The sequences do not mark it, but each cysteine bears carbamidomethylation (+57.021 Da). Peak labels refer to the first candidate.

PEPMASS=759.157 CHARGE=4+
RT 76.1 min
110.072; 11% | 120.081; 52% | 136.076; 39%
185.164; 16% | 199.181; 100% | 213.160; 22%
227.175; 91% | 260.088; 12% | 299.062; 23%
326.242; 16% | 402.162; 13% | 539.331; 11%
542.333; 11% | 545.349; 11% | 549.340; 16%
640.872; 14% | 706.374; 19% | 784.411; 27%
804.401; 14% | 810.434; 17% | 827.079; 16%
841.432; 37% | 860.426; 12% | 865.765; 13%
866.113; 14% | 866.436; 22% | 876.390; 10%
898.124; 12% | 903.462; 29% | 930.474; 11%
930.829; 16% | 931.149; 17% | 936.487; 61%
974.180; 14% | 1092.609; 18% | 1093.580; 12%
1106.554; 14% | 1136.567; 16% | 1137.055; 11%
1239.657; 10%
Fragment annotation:
784.411,y13++
841.432,y14++ +N
1136.567,y19++
865.765,y22+++ +VSH
903.462,y23+++ +L
936.487,y24+++ +V
974.180,y25+++ +L
227.175,b2 +IL
326.242,b3 +V
1092.609,b10
1239.657,b11 +F
199.181,a2
213.160,internal LV
110.072,imm(H)
120.081,imm(F)
Potential peptides:
* ILVLVSHSQDFLNGVCTNIIHM[Oxidation]HNKK - 90%
Mods: oxidation on M22
Share of listed intensity explained: 57%
Backbone bonds with an ion: 9 of 25
Protein: ATP-binding cassette sub-family F member 2 (ABCF2, Q9UG63)
Location: 277-302
Taxon: Homo sapiens
Measured neutral mass: 3032.599 Da
Order not fixed by the main ion series: V5-H7, S8-D10, G14-K26

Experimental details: organism=Homo sapiens. The sample: strain: Jurkat; extract: K-GG peptide immunoprecipitation; method: SILAC triple labelling (light/medium/heavy), basic reversed-phase fractionation; fraction: basic reversed-phase fraction 8. Enzyme used for proteolysis: trypsin. Which fragmentation method? HCD.